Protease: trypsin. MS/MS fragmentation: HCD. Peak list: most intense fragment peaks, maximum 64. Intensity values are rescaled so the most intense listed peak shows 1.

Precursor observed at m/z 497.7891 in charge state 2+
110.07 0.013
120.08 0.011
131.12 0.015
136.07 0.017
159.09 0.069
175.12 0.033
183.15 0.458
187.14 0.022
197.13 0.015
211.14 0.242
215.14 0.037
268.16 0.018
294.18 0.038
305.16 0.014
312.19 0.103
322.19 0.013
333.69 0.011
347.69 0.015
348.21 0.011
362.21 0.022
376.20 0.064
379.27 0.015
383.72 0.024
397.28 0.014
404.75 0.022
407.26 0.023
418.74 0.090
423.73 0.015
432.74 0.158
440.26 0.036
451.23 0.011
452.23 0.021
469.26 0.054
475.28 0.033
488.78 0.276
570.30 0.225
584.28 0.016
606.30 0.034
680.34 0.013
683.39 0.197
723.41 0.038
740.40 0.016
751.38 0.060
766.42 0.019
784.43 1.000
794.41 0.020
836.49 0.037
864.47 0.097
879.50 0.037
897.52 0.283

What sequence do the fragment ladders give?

The 2+ precursor ion, m/z 497.7891, has neutral mass 993.564 Da.

Reading the y ions from the C-terminus, with water plus a proton (19.018) as the start:
y1 175.12: +156.10 = R
y2 322.19: +147.07 = F
y3 469.26: +147.07 = F
y4 570.30: +101.04 = T
y5 683.39: +113.09 = L/I
y6 784.43: +101.04 = T
y7 897.52: +113.09 = L/I
From the last y ion to the whole peptide (MH+): 97.05 = P

Here is the b series, read from the N-terminus and starting from a proton (1.007):
b2 211.14: +210.13 = a gap that could be L/I + P
b3 312.19: +101.05 = T

The matching sequence is PLTITFFR, which has a calculated mass of 993.565 Da. These steps cannot tell L from I.

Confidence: 99%
Ions assigned: 175.12 is y1 | 322.19 is y2 | 469.26 is y3 | 570.30 is y4 | 683.39 is y5 | 784.43 is y6 | 897.52 is y7 | 211.14 is b2 | 312.19 is b3 | 305.16 is y2-NH3 | 452.23 is y3-NH3 | 766.42 is y6-H2O | 383.72 is y6-H2O++ | 879.50 is y7-H2O | 440.26 is y7-H2O++ | 294.18 is b3-H2O | 407.26 is b4-H2O | 183.15 is a2 | 488.78 is prec-H2O++ | 187.14 is internal LT-CO | 197.13 is internal LT-H2O | 215.14 is internal LT | 362.21 is internal ITF | 120.08 is imm. F